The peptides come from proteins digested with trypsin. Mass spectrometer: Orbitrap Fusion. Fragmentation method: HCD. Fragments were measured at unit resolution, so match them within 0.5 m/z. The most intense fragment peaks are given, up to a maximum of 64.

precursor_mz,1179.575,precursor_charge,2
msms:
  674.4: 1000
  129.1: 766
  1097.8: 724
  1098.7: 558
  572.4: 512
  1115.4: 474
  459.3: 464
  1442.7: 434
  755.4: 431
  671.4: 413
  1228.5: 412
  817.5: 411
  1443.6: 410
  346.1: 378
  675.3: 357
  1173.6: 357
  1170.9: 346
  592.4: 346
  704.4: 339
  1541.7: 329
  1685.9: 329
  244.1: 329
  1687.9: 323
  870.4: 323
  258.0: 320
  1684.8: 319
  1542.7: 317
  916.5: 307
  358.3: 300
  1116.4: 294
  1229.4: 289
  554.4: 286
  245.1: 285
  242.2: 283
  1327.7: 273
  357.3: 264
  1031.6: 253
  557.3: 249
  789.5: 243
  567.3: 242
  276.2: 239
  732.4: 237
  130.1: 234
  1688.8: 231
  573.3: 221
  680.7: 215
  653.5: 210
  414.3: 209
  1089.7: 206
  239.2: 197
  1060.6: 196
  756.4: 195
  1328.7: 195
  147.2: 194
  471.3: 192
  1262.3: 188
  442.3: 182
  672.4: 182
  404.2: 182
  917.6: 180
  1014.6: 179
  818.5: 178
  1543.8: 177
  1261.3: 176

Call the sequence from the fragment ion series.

The neutral mass of the precursor (m/z 1179.575, 2+) is 2357.135 Da.

Reading from the C-terminal end, the y series starts at water plus a proton (19.018):
y1 147.2: +128.2 = K/Q
y2 276.2: +129.0 = E
y3 404.2: +128.0 = K/Q
y5 592.4: +188.2 = perhaps G + M, or S + T (order unknown)
y6 755.4: +163.0 = Y
y7 870.4: +115.0 = D
y9 1115.4: +245.0 = perhaps M + N (order unknown)
y10 1228.5: +113.1 = L/I
y11 1327.7: +99.2 = V
y12 1442.7: +115.0 = D
y13 1541.7: +99.0 = V
From the final y ion to the whole peptide (MH+): 816.4 = a gap that this step does not resolve

b-ion series, N-terminus onward, starting at 1.007 (a proton):
b2 242.2: +241.2 = perhaps K/Q + L/I (order unknown)
b4 442.3: +200.1 = perhaps A + E, or C + P, or L/I + S, or T + V (order unknown)
b5 557.3: +115.0 = D
b6 704.4: +147.1 = F
b7 817.5: +113.1 = L/I
b8 916.5: +99.0 = V
b9 1031.6: +115.1 = D

So far the sequence reads [gap 241.2][gap 200.1]DFLVDVL[gap 245.0]DY[gap 188.2](K/Q)E(K/Q), with masses in place of the unread parts. L = Leu or Ile.

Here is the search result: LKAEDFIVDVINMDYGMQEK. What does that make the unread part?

LK accounts for the 241.2 gap (calc. 241.179).
AE accounts for the 200.1 gap (calc. 200.080).
NM accounts for the 245.0 gap (calc. 245.083).
GM accounts for the 188.2 gap (calc. 188.062).
Whole peptide: calculated 2357.128 Da, measured 2357.135.

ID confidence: very strong
Interpreted peaks: {"147.2": "y1", "276.2": "y2", "404.2": "y3", "592.4": "y5", "755.4": "y6", "870.4": "y7", "1115.4": "y9", "1228.5": "y10", "1327.7": "y11", "1442.7": "y12", "1541.7": "y13", "242.2": "b2", "442.3": "b4", "557.3": "b5", "704.4": "b6", "817.5": "b7", "916.5": "b8", "1031.6": "b9", "129.1": "y1-H2O", "1014.6": "b9-NH3", "414.3": "a4", "789.5": "a7", "1170.9": "precursor-H2O++", "756.4": "y6 iso1", "818.5": "b7 iso1", "917.6": "b8 iso1", "1116.4": "y9 iso1", "1229.4": "y10 iso1", "1328.7": "y11 iso1", "1443.6": "y12 iso1", "1542.7": "y13 iso1"}